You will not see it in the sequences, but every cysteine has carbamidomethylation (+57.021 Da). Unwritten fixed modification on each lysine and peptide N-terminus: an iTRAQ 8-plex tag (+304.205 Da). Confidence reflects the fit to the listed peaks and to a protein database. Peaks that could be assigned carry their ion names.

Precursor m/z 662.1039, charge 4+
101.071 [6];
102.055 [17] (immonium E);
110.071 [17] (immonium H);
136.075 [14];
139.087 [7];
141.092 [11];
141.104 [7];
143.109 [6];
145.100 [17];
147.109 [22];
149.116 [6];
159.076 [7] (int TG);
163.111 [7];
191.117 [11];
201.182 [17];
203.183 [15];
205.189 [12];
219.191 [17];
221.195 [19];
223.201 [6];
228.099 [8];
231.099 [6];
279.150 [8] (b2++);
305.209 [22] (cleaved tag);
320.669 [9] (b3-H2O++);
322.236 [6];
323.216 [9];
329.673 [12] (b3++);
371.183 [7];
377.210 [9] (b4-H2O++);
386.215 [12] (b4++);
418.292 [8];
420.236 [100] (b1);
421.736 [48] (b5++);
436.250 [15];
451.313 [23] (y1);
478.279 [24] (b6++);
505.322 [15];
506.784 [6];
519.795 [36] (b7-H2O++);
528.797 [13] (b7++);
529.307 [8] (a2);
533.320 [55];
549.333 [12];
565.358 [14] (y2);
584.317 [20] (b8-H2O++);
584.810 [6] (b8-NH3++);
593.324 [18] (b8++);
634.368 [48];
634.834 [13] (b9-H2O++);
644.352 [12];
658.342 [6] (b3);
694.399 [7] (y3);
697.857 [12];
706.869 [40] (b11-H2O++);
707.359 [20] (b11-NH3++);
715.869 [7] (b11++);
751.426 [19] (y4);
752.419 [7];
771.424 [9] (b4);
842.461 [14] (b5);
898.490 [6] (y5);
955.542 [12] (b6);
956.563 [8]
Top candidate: N(+0.98)HTLALTETGSVFAFGENK
Reliability: secure, 99%
Competing matches: none
Mods: deamidation on N1
Elemental formula: C104[13C]14H185N29[15N]2O37
Monoisotopic mass: 2644.3958 Da
Precursor mass error: -3.5 ppm
Share of listed intensity explained: 57%
Backbone bonds with an ion: 14 of 18
Order taken from the database: T9-S11, V12-A14

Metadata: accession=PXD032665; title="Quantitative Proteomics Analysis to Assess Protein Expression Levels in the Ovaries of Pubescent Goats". The sample under study is from Capra hircus. Sample conditions: strain: Anhui white goat; material: ovary; itraq mix: prepubertal and pubertal ovaries. Enzyme: trypsin. The peptides were measured on Q Exactive HF.